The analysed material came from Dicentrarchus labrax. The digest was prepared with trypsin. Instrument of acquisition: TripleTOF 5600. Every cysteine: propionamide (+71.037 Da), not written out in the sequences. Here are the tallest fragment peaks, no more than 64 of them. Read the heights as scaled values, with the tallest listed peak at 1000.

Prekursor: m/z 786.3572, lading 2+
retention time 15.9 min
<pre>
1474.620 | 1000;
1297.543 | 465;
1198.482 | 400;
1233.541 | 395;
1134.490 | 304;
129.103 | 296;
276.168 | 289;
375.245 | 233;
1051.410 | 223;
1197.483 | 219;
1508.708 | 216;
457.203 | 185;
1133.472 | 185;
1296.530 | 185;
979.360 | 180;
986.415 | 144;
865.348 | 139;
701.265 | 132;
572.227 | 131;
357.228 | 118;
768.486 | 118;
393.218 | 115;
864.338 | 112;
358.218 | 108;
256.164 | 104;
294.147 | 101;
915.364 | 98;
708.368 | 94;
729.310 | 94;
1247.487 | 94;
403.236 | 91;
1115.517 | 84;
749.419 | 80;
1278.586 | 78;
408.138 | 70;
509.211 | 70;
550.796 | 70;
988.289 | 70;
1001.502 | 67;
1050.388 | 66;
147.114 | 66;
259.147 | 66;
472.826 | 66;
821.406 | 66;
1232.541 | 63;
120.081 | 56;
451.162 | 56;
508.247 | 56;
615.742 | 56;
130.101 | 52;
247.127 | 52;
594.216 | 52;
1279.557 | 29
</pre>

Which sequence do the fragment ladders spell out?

Charge 2+ and m/z 786.3572 put the neutral mass of the precursor at 1570.700 Da.

From the C-terminus, the y series, with water plus one proton (19.018) as its origin:
y1 147.114: +128.096 = K
y2 294.147: +147.033 = M(+15.99)
y3 457.203: +163.056 = Y
y4 572.227: +115.024 = D
y5 701.265: +129.038 = E
y6 864.338: +163.073 = Y
y7 979.360: +115.022 = D
y8 1050.388: +71.028 = A
y10 1296.530: +246.142 = a gap, perhaps F + V
Beyond the last y ion, up to the whole peptide (MH+): 275.18 = a gap, perhaps F + K

Beginning at a proton (1.007), read the b ions from the N-terminus:
b2 276.168: +275.161 = a gap, perhaps F + K
b3 375.245: +99.077 = V
b? 708.368: +333.123 = a gap, perhaps M(+15.99) + W
b? 1115.517: +407.149 = a stretch that the mass alone does not identify
b? 1278.586: +163.069 = Y
Remainder from the last b ion to MH+ minus water: 275.11 = a gap, perhaps C(+71.04) + T, or F + Q, or K + M(+15.99), or M(+15.99) + Q

b 375.245 plus y 1050.388 differs from the neutral mass plus two protons by 147.08 = F

Putting the steps together: [275.161]VFADYEDYM(ox)K. This is not a full sequence.

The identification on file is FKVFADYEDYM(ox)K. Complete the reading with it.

The gap of 275.161 is FK, calculated 275.163.
The whole peptide comes to 1570.701 Da, against 1570.700 measured.

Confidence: secure
Fragment assignments: 147.114 [y1]; 294.147 [y2]; 457.203 [y3]; 572.227 [y4]; 701.265 [y5]; 864.338 [y6]; 979.360 [y7]; 1050.388 [y8]; 1197.483 [y9]; 1296.530 [y10]; 276.168 [b2]; 375.245 [b3]; 708.368 [b6]; 1115.517 [b9]; 1278.586 [b10]; 129.103 [y1-18]; 915.364 [y7-64]; 1133.472 [y9-64]; 1232.541 [y10-64]; 259.147 [b2-17]; 357.228 [b3-18]; 358.218 [b3-17]; 408.138 [DYE internal]; 120.081 [immonium F]